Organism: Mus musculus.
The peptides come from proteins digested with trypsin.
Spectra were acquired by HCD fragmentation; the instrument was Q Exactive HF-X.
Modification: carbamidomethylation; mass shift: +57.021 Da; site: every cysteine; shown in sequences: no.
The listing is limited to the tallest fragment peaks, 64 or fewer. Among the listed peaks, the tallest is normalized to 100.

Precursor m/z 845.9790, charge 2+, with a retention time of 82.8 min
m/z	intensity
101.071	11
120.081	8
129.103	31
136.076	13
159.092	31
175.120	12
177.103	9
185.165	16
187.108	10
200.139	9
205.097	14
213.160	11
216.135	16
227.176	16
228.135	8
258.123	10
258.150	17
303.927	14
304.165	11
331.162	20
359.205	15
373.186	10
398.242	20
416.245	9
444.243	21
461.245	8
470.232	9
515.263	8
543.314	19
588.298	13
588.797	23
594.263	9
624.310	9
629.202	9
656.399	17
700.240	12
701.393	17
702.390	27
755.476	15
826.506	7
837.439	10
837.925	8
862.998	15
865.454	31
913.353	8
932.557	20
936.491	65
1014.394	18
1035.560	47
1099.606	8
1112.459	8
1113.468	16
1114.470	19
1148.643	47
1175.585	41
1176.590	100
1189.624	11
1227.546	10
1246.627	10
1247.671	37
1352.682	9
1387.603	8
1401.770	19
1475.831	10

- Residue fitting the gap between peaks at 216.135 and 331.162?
  The two peaks differ by 115.027; this matches aspartate (D), residue mass 115.027.

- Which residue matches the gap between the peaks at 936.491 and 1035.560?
  Measured gap 99.069 versus residue mass 99.068: a match to valine (V).

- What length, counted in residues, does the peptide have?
  16 residues in total.

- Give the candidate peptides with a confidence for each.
  1) SKDIVLVAYGALGTQR (prob. 0.99)

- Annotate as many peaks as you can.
  175.120 (y1); 461.245 (y4); 702.390 (y7); 865.454 (y8); 936.491 (y9); 1035.560 (y10); 1148.643 (y11); 1475.831 (y14); 216.135 (b2); 331.162 (b3); 444.243 (b4); 543.314 (b5); 656.399 (b6); 826.506 (b8); 101.071 (imm Q); 136.076 (imm Y)

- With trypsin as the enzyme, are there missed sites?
  The enzyme failed to cut after K2, giving a count of 1.

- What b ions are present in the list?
  b2, b3, b4, b5, b6 and b8.